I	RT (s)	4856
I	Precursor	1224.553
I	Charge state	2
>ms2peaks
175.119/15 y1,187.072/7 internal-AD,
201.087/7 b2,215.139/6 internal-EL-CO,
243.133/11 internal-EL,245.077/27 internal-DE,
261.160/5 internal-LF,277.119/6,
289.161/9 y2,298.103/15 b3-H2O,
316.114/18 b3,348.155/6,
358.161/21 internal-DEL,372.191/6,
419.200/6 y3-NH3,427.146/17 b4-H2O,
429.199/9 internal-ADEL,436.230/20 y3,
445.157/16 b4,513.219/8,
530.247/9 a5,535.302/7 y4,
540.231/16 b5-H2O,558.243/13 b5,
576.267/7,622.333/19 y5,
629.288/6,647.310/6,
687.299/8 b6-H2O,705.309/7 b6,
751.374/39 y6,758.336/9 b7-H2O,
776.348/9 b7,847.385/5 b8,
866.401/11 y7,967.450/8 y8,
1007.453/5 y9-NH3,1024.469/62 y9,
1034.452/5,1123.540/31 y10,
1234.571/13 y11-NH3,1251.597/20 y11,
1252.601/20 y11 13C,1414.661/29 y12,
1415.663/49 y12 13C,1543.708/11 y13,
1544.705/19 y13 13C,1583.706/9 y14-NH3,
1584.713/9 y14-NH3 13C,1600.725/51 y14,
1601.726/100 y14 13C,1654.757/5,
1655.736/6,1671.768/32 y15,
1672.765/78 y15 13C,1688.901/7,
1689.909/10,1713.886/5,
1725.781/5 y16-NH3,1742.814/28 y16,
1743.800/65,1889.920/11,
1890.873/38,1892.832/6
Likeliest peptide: EADELFAAGEYQVGTDESVFNR via the M+1 peak, 90%
Modifications: none
Chemical formula: C106H155N27O40
Calculated mass: 2446.0925 Da
Bond coverage: 20 of 21
Protein match: Annexin (DPMN_098065, A0A9D4R6A9)
Position in protein: 184-205
Observed mass: 2447.091 Da (M+1 peak)
Order not fixed by the main ion series: E1-A2

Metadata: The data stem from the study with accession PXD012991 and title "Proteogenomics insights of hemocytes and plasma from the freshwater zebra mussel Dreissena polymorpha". The sample was sourced from Dreissena polymorpha. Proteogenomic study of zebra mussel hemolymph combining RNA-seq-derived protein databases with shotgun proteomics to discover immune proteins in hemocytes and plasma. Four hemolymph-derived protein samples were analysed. Digestion enzyme: trypsin. These spectra were measured on Q Exactive.